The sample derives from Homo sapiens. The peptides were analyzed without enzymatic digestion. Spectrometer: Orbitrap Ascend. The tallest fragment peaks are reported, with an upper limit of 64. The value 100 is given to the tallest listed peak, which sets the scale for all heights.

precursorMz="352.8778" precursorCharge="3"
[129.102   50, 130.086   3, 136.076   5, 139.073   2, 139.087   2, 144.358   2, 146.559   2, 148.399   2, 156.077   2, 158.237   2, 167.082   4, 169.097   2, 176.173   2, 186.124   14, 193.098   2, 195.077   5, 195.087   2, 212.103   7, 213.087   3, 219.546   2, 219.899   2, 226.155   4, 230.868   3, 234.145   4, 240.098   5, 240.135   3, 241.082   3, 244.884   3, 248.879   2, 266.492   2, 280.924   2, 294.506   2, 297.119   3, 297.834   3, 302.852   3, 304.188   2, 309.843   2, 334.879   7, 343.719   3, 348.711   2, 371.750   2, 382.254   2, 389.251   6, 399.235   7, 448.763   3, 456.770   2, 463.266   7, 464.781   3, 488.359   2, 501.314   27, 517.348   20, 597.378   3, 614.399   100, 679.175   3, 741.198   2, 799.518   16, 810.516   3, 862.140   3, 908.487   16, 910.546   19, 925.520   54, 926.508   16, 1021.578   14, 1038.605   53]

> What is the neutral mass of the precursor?
The expression (m/z − 1.00728) × 3 evaluates to 1055.612 Da.

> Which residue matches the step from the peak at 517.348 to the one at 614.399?
For a gap of 97.051, the match is proline (P), with residue mass 97.053.

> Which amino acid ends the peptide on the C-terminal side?
L/I, leucine or isoleucine.

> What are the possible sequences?
QEGKPKRTL (very strong)

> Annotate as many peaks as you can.
389.251 is y(3) +RTL | 517.348 is y(4) +K | 614.399 is y(5) +P | 371.750 is y(6)++ +K | 799.518 is y(7) +G | 464.781 is y(8)++ +E | 925.520 is b(8) | 463.266 is b(8)++ | 186.124 is y(3)-H2O++ | 597.378 is y(5)-NH3 | 910.546 is y(8)-H2O | 240.098 is b(2)-H2O | 241.082 is b(2)-NH3 | 297.119 is b(3)-H2O | 908.487 is b(8)-NH3 | 226.155 is internal KP | 382.254 is internal PKR